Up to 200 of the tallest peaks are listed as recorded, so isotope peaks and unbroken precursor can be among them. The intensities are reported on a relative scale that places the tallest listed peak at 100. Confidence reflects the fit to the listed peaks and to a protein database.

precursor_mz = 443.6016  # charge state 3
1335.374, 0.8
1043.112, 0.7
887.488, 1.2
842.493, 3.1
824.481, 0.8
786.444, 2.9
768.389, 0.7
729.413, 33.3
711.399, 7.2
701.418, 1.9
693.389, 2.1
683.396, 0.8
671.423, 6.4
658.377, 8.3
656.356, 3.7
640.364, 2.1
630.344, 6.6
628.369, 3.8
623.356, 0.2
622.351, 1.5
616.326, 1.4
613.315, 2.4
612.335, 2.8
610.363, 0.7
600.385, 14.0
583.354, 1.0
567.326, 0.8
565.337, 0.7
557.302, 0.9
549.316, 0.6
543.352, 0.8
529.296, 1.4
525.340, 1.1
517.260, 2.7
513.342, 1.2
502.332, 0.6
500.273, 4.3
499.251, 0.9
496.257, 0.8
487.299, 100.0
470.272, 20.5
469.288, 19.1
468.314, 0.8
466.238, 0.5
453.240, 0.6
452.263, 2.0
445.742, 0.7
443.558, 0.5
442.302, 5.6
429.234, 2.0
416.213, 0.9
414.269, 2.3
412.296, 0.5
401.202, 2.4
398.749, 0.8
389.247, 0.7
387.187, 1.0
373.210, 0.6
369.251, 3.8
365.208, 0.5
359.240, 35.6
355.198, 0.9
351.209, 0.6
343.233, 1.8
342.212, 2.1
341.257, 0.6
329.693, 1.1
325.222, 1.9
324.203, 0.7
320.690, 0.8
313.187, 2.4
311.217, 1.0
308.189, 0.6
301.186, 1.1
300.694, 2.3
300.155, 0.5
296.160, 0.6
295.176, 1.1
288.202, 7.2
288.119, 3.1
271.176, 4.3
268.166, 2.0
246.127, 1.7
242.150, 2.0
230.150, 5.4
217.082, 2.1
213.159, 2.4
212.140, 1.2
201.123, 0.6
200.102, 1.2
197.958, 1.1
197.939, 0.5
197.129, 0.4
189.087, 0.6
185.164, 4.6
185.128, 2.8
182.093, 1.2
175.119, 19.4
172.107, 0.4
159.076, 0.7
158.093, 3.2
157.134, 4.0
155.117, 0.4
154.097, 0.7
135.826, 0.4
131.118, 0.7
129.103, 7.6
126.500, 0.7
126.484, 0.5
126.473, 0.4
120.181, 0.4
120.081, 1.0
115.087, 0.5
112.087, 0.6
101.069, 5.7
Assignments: 487.299 -> y4, 359.240 -> y3, 729.413 -> b7, 470.272 -> y4-NH3, 175.119 -> y1, 469.288 -> y4-H2O, 600.385 -> y5, 658.377 -> b6, 711.399 -> b7-H2O, 288.202 -> y2, 671.423 -> y6, 101.069 -> immonium Q, 442.302 -> KLVT internal, 230.150 -> b2, 185.164 -> LV-CO internal, 271.176 -> y2-NH3, 157.134 -> AI-CO internal, 158.093 -> y1-NH3, 288.119 -> TDA internal, 842.493 -> b8, 786.444 -> y7, 185.128 -> AI internal, 213.159 -> LV internal, 401.202 -> TDAI internal, 313.187 -> AIQ internal, 300.694 -> y5^2+, 640.364 -> b6-H2O, 217.082 -> TD internal, 342.212 -> y3-NH3, 429.234 -> LVTD internal, 242.150 -> IQ internal, 701.418 -> a7, 325.222 -> b3-H2O, 343.233 -> b3, 887.488 -> y8, 200.102 -> QA internal, 212.140 -> b2-H2O, 525.340 -> b5-H2O, 329.693 -> b6^2+, 583.354 -> y5-NH3, 387.187 -> VTDA internal, 320.690 -> b6-H2O^2+, 824.481 -> b8-H2O, 543.352 -> b5, 341.257 -> KLV internal, 112.087 -> immonium R-NH3, 189.087 -> TD-CO internal, 201.123 -> VT internal, 365.208 -> b7^2+, 300.155 -> DAI internal, 172.107 -> QA-CO internal
Peptide: TKLVTDAIQAIR
Reliability: 0.98
Modified residues: none | Elemental formula: C58H105N17O18 | Bonds covered: 10 of 11 | From protein: Clp R domain-containing protein (SMACR_08097, A0A8S8ZQW4) | Organism: Sordaria macrospora | Neutral mass: 1327.783 Da | Order taken from the database: T1-K2

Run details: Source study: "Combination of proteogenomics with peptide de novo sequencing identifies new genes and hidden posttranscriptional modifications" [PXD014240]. Organism(s): Sordaria macrospora. Conditions of this sample: strain: R19027 (wild type); genotype: wild type; genome: PRJNA391581; material: mycelium; time: 7 days; medium: BMM liquid medium; method: trypsin digestion, pH 8. The peptides come from proteins digested with trypsin.